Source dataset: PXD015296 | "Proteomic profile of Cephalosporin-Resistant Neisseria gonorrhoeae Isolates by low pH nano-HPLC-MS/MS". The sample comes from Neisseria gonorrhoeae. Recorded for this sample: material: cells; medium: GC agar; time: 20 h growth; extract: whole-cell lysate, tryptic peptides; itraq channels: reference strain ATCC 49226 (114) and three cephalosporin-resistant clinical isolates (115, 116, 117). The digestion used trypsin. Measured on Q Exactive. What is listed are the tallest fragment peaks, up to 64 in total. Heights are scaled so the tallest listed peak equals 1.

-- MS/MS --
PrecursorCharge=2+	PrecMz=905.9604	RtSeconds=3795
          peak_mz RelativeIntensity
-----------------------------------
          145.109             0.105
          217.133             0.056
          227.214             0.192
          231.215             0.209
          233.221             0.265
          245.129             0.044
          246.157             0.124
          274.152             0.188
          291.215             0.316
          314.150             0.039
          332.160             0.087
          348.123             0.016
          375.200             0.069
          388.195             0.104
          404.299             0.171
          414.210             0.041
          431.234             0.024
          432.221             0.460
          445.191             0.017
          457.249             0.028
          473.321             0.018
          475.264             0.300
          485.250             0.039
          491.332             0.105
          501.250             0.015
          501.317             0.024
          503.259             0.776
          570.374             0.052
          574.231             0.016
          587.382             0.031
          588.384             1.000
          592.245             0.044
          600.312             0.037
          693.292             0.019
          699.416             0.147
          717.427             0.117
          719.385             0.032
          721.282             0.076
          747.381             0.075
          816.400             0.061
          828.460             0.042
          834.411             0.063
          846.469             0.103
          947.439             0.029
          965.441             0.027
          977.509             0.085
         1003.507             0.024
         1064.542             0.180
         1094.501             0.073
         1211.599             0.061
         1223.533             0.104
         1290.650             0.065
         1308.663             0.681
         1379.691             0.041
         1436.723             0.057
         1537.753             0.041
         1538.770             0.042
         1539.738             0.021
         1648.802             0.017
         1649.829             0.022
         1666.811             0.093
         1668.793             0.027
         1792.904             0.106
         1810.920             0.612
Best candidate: [+144.1021]-ETGAPFSMEEPSLK[+144.1021]
Certainty: 99%
PTMs: an iTRAQ 4-plex tag on the N-terminus and an iTRAQ 4-plex tag on K14 | Error: +0.0 ppm | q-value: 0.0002 | From protein: Alanine--tRNA ligase (alaS, Q5F7C4) | Position in protein: 268-281 | Order not shown by the fragments: none
Peak annotations: 291.215: y1, 404.299: y2, 491.332: y3, 588.384: y4, 717.427: y5, 846.469: y6, 977.509: y7, 1064.542: y8, 1308.663: y10, 1379.691: y11, 1436.723: y12, 274.152: b1, 375.200: b2, 432.221: b3, 503.259: b4, 600.312: b5, 747.381: b6, 834.411: b7, 1094.501: b9, 1223.533: b10, 473.321: y3-H2O, 570.374: y4-H2O, 699.416: y5-H2O, 828.460: y6-H2O, 1290.650: y10-H2O, 414.210: b3-H2O, 485.250: b4-H2O, 816.400: b7-H2O, 947.439: b8-H2O, 246.157: a1, 475.264: a4, 719.385: a6, 1810.920: precursor, 217.133: internal PF-CO, 245.129: internal PF, 314.150: internal PFS-H2O, 332.160: internal PFS, 348.123: internal SME, 592.245: internal PFSME, 721.282: internal PFSMEE, 145.109: tag ion